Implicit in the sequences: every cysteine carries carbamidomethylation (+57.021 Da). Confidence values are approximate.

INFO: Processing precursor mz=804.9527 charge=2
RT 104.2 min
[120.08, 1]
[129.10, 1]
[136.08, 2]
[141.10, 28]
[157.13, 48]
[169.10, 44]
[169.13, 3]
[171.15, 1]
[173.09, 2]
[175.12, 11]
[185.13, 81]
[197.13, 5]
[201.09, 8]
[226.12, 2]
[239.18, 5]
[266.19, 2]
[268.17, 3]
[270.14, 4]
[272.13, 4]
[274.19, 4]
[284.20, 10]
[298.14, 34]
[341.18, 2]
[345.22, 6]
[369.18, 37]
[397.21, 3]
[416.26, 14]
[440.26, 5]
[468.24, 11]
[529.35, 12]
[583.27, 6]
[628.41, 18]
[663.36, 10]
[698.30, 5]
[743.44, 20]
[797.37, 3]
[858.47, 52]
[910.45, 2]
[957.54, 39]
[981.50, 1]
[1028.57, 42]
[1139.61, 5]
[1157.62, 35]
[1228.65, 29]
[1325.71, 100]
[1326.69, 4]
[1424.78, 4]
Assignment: AIVPAEAVDDVIAAVR - very high
Chemical formula: C71H121N19O23 | Calculated monoisotopic mass: 1607.8883 Da | Error: +1.6 ppm | Bonds covered: 14 of 15 | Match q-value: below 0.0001 | Measured neutral mass: 1607.891 Da | Order not fixed by the main ion series: A1-I2
Marked peaks: 175.12 y1 | 274.19 y2 | 345.22 y3 | 416.26 y4 | 529.35 y5 | 628.41 y6 | 743.44 y7 | 858.47 y8 | 957.54 y9 | 1028.57 y10 | 1157.62 y11 | 1228.65 y12 | 1325.71 y13 | 663.36 y13²⁺ | 1424.78 y14 | 185.13 b2 | 284.20 b3 | 1139.61 y11-H2O | 266.19 b3-H2O | 157.13 a2 | 141.10 internal PA-CO | 169.10 internal PA | 169.13 internal VP-CO | 173.09 internal AE-CO | 197.13 internal VP | 201.09 internal AE | 268.17 internal VPA | 272.13 internal AEA | 298.14 internal PAE | 369.18 internal PAEA | 468.24 internal PAEAV | 583.27 internal PAEAVD

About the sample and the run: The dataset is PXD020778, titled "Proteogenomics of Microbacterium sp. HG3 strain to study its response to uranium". Organism of origin: Microbacterium sp. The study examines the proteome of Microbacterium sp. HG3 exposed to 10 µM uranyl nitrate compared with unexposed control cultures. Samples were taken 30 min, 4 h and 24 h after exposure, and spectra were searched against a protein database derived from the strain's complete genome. Experimental condition: strain: HG3. The sample was digested using trypsin. Acquired on Q Exactive HF.